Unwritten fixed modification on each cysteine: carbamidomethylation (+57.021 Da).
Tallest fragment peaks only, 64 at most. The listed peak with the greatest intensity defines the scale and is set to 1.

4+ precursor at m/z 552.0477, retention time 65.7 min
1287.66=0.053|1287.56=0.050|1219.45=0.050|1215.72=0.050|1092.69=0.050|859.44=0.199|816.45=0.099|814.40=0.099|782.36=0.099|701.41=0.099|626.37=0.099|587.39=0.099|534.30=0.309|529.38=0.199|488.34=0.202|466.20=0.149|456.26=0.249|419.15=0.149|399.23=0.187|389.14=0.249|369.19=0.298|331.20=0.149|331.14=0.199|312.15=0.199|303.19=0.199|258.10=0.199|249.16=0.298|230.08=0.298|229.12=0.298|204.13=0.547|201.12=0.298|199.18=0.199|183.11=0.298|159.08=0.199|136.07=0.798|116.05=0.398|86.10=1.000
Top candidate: LDESGIVYIGAEVTGGDILVGK, 60%
Precursor neutral mass: 2204.162 Da
Assignments:
ion	m/z
Imm-L/I	86.10
a2+	201.12
y2+	204.13
b2+	229.12
int GGD	230.08
y3+	303.19
y5+	529.38
y6-H2O+	626.37
y7+	701.41
b8-H2O+	859.44

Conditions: The enzyme used for digestion was trypsin.